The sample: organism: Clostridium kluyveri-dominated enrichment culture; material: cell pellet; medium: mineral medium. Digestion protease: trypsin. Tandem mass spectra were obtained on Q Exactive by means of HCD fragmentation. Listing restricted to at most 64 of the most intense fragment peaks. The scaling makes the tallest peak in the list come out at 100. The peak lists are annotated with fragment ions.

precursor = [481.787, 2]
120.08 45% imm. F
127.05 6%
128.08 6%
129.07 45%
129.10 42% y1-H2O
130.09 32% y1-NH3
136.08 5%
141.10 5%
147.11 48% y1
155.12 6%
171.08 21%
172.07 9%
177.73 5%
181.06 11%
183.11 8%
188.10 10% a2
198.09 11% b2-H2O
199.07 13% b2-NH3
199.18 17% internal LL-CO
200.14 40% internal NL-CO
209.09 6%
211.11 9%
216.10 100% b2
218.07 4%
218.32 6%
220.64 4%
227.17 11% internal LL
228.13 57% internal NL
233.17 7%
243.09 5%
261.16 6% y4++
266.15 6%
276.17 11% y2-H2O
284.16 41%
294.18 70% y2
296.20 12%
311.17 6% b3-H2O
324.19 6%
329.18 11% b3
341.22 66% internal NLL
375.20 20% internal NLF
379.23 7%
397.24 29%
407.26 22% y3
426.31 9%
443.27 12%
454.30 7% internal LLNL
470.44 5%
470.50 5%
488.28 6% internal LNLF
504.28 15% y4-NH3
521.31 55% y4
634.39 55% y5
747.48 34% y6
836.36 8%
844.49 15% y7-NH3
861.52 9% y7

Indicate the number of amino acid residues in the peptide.
Residue count: 8.

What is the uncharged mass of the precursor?
By the relation M = (m/z − 1.00728) × 2, M is 961.559 Da.

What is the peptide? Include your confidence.
TNLLNLFK - 0.99

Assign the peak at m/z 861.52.
The ion y7 accounts for m/z 861.52: the last 7 residues (NLLNLFK), charge 1+.

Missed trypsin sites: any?
Zero.

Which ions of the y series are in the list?
y1, y2, y3, y4, y5, y6 and y7.

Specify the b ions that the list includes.
b2 and b3.